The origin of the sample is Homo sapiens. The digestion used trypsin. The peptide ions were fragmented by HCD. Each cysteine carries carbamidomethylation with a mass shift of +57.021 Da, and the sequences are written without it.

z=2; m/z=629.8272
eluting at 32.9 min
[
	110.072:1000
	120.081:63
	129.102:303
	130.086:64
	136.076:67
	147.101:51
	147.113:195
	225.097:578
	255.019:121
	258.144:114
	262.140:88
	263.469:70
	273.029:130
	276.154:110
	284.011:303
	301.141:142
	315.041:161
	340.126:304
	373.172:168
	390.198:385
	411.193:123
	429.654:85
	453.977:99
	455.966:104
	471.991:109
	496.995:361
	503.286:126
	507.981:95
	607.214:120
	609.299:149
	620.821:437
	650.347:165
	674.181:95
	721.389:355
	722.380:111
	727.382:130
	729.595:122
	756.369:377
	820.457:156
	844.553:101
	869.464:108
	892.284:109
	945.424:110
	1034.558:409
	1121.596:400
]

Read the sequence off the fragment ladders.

The precursor m/z of 629.8272 at charge 2+ translates to a neutral mass of 1257.640 Da.

y ladder, starting at 19.018 for water plus a proton, read from the C-terminus:
y1 147.113: +128.095 = K
y2 276.154: +129.041 = E
y3 390.198: +114.044 = N
y4 503.286: +113.088 = L/I
y5 650.347: +147.061 = F
y6 721.389: +71.042 = A
y7 820.457: +99.068 = V
y9 1034.558: +214.101 = possibly D + V (order not shown)
y10 1121.596: +87.038 = S
Whole peptide (MH+) minus the last y ion: 137.05 = H

b series, reading in from the N-terminus, initial value a proton (1.007):
b2 225.097: +224.090 = possibly H + S (order not shown)
b3 340.126: +115.029 = maybe D
b ion 609.299: +269.173 = possibly L/I + R (order not shown)
b ion 756.369: +147.070 = F
b ion 869.464: +113.095 = L/I
Last b -> MH+ - H2O (whole peptide): 371.17 = a gap, left open

Between the cleavages of b 340.126 and y 820.457, by the precursor mass: 99.07 = V

Putting the steps together: HS[115.029 Da]VVAFLNEK. This is not a full sequence. I and L are not distinguished.

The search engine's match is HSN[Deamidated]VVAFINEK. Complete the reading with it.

N[Deamidated] weighs 115.027, for the gap of 115.029.
Peptide mass: 1257.635 Da (calculated).

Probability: 99%
Annotation: H immonium at 110.072 | b2 at 225.097 | p-H2O^2+ at 620.821 | y9 at 1034.558 | y10 at 1121.596 | y3 at 390.198 | b7 at 756.369 | y6 at 721.389 | b3 at 340.126 | y1-H2O at 129.102 | y1 at 147.113 | y3-NH3 at 373.172 | y5 at 650.347 | y7 at 820.457 | b6 at 609.299 | y4 at 503.286 | y2-H2O at 258.144 | y2 at 276.154 | b8 at 869.464 | y1-NH3 at 130.086 | F immonium at 120.081